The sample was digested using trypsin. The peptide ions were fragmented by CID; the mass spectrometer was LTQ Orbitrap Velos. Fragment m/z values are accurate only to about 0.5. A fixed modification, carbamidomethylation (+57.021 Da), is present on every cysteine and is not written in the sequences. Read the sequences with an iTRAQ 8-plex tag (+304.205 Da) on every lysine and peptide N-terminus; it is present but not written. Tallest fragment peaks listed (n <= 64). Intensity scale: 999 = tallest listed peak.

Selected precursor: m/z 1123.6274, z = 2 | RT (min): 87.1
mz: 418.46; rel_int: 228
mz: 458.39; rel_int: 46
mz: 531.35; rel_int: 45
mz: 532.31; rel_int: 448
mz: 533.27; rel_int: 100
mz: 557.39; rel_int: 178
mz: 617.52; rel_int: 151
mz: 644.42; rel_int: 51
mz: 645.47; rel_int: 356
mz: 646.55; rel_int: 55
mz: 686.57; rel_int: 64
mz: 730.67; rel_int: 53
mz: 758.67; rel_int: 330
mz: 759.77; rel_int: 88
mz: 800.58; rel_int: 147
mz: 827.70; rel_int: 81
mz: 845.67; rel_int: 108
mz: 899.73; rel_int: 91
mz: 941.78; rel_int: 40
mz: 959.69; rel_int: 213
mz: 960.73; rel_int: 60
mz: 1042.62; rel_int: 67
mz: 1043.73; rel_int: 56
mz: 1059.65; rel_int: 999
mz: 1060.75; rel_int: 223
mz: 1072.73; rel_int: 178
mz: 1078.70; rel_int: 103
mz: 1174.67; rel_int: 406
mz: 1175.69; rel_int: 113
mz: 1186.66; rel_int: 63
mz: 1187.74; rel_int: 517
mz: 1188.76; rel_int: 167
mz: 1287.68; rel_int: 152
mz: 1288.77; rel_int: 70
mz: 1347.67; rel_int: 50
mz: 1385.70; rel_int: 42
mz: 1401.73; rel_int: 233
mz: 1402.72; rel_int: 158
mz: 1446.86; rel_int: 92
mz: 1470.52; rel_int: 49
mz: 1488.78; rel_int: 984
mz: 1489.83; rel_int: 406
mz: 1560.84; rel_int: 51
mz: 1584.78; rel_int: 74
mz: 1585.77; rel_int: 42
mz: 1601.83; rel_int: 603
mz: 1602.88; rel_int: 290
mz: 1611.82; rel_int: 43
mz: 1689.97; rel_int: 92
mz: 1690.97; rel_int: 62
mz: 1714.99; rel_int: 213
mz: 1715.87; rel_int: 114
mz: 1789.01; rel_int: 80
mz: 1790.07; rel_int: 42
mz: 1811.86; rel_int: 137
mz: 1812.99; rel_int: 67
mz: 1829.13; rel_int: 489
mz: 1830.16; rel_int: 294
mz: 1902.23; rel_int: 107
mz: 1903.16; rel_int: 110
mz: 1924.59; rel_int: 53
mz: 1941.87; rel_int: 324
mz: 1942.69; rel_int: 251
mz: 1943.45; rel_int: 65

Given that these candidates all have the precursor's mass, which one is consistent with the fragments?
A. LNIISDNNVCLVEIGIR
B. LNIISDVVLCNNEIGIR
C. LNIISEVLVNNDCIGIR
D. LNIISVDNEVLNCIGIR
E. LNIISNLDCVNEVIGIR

Answer: E
The b and y ion matches total 19 for A, 16 for B, 15 for C, 15 for D and 28 for E.

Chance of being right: 99%
Identified fragments:
* 458.39 = y4
* 557.39 = y5
* 686.57 = y6
* 800.58 = y7
* 899.73 = y8
* 1059.65 = y9
* 1174.67 = y10
* 1287.68 = y11
* 644.42 = y11++
* 1401.73 = y12
* 1488.78 = y13
* 1601.83 = y14
* 1714.99 = y15
* 1829.13 = y16
* 418.46 = b1
* 532.31 = b2
* 645.47 = b3
* 758.67 = b4
* 845.67 = b5
* 959.69 = b6
* 1072.73 = b7
* 1187.74 = b8
* 1347.67 = b9
* 1446.86 = b10
* 1560.84 = b11
* 1689.97 = b12
* 1789.01 = b13
* 1902.23 = b14
* 1042.62 = y9-NH3
* 1584.78 = y14-NH3
* 827.70 = b5-H2O
* 941.78 = b6-H2O
* 617.52 = a3
* 730.67 = a4
* 533.27 = b2 iso1
* 646.55 = b3 iso1
* 759.77 = b4 iso1
* 960.73 = b6 iso1
* 1043.73 = y9-NH3 iso1
* 1060.75 = y9 iso1
* 1175.69 = y10 iso1
* 1188.76 = b8 iso1
* 1288.77 = y11 iso1
* 1402.72 = y12 iso1
* 1489.83 = y13 iso1
* 1585.77 = y14-NH3 iso1
* 1602.88 = y14 iso1
* 1690.97 = b12 iso1
* 1715.87 = y15 iso1
* 1790.07 = b13 iso1
* 1830.16 = y16 iso1
* 1903.16 = b14 iso1